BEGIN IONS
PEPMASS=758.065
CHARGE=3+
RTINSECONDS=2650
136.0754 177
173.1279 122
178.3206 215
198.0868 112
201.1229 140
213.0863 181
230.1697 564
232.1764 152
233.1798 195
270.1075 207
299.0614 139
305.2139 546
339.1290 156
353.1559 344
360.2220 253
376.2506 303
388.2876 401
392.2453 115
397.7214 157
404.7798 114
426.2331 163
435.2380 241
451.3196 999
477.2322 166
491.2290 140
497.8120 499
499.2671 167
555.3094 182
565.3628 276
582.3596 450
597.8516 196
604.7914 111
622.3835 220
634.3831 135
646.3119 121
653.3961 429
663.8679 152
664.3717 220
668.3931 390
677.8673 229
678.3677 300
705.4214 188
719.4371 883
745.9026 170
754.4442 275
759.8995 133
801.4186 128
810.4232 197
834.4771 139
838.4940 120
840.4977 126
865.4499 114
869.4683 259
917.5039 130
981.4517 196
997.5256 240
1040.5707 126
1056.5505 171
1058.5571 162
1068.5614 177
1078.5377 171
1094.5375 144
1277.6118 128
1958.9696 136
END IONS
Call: [TMTpro]-SYLSGGAGAAGGGGADPGNK[TMTpro]
ID confidence: near certain
Chemical formula: C84[13C]14H156N24[15N]4O33
Bond coverage: 10 of 19
Source protein: Transcriptional repressor protein YY1 (YY1, P25490)
Residues: 184-203
Measured neutral mass: 2271.173 Da
Stretches of unproven order: S4-G6, A7-G8, A10-D16
Ions assigned:
ion	m/z
y1	451.3196
y4	719.4371
cleaved tag	305.2139
b3	668.3931
y2	565.3628
b6	869.4683
y4^2	360.2220
b8	997.5256
y3	622.3835
internal DPG	270.1075
b2	555.3094
imm. Y	136.0754
b9	1068.5614
y9-18	1058.5571
a9	1040.5707
b1	392.2453
Another precursor seems to contribute: [TMTpro]-AK[TMTpro]ADAEC[Carbamidomethyl]YTAMK[TMTpro]/3 at m/z 757.75, with y2 582.3596, y3 653.3961, y4 754.4442, y5 917.5039, y8 1277.6118

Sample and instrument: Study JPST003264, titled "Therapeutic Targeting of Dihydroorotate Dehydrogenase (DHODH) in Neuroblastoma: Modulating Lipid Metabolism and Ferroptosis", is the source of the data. The sample was sourced from Homo sapiens. The study tests whether the multi-kinase inhibitor Regorafenib acts through DHODH inhibition in neuroblastoma. Proteomes of SK-N-BE(2)C cells treated with Regorafenib or DMSO were compared with DHODH shRNA knockdown and LacZ control cells, three biological replicates each. All samples were multiplexed in one TMTpro 18-plex set and fractionated. Conditions of this sample: strain: SK-N-BE(2)C; material: cells; medium: DMEM with 10% fetal bovine serum; mixed conditions: Regorafenib vs DMSO vehicle, DHODH shRNA knockdown vs LacZ control; fraction: fraction 7. Proteolytic enzyme: trypsin. Fragmentation: HCD; instrument: Orbitrap Fusion Lumos.